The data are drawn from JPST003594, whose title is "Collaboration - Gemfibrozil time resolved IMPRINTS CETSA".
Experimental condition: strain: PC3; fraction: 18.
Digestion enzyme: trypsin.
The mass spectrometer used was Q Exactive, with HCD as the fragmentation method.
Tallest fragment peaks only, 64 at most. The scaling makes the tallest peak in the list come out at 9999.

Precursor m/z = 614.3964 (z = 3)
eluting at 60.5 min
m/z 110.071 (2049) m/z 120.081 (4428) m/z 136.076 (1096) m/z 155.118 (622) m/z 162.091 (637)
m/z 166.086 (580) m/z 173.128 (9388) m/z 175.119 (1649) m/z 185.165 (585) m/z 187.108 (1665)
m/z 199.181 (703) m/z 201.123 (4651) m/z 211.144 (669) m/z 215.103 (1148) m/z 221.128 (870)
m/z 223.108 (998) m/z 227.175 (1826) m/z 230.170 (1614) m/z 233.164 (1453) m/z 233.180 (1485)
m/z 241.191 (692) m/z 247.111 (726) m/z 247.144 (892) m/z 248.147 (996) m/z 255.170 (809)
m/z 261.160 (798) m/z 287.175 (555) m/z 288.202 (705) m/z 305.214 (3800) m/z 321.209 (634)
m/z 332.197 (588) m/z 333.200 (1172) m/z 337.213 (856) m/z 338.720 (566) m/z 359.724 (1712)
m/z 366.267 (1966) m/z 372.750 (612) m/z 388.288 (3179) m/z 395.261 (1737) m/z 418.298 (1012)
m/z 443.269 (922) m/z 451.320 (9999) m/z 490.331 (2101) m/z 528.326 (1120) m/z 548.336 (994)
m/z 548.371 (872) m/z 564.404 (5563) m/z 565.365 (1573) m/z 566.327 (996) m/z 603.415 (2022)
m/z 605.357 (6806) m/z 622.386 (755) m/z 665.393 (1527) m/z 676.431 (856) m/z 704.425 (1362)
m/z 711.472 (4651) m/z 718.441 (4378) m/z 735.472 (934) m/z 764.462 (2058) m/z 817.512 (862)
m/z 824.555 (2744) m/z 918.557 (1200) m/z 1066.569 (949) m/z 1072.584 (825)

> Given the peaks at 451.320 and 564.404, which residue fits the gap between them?
A difference of 113.084 is observed; it matches leucine or isoleucine (L/I), residue mass 113.084.

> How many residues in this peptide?
It has 11 residues.

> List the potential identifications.
SLLGK(tmtpro)DVLFLK(tmtpro), confident, 99%

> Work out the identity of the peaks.
immonium F 120.081, a2 173.128, b2 201.123, intact tag 305.214, y1 451.320, y2 564.404, internal LGK(tmtpro) 603.415, internal GK(tmtpro)D 605.357, internal GK(tmtpro)DV 704.425, y3 711.472, internal LGK(tmtpro)D 718.441, y4 824.555, b6 918.557